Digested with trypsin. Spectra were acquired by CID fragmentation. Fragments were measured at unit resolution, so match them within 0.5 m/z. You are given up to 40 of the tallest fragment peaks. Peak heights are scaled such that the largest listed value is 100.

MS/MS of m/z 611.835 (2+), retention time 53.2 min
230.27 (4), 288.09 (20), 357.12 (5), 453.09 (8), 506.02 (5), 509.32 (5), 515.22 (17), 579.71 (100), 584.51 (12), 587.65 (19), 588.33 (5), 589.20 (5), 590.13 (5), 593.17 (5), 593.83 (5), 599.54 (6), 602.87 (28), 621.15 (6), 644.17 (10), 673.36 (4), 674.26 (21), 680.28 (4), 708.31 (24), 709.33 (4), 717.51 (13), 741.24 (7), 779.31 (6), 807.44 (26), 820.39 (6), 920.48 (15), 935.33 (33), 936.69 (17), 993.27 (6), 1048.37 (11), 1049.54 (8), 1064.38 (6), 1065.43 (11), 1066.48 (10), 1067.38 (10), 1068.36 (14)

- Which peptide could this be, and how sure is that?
  (tmt)-GYEEVLQR
Estimated confidence: 99%

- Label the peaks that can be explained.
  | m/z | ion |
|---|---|
| 579.71 | b3 |
| 602.87 | parent-H2O++ |
| 807.44 | b5 |
| 708.31 | b4 |
| 936.69 | y7 |
| 515.22 | y4 |
| 920.48 | b6 |
| 1048.37 | b7 |
| 644.17 | y5 |
| 1049.54 | b7 M+1 |
| 779.31 | a5 |
| 680.28 | a4 |
| 709.33 | b4 M+1 |

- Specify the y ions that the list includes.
  y4, y5 and y7.

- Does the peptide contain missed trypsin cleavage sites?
  No missed cleavages.

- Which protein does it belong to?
  Junction-mediating and -regulatory protein (JMY, Q8N9B5, Homo sapiens), residues 330 to 337; it is shared, with other genes numbering 1.

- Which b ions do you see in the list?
  b3, b4, b5, b6 and b7.